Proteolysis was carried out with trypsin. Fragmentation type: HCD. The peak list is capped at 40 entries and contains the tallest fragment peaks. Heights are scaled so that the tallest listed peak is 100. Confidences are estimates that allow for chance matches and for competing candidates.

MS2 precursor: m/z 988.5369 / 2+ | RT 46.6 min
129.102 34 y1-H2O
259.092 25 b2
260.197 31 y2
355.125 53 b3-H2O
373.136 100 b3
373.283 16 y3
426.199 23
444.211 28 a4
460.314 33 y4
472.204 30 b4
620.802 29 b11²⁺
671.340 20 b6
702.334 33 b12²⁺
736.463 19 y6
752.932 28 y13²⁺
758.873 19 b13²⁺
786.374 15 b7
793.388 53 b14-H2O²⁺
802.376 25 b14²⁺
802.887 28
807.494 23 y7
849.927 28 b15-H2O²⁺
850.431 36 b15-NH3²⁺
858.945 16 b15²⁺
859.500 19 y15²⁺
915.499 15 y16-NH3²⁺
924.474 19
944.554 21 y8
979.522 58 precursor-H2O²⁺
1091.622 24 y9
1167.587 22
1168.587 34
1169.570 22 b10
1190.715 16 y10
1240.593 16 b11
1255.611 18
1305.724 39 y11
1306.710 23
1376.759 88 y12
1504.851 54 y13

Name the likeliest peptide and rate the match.
EENVKADVFHAYLSLLK
Estimated probability: 0.90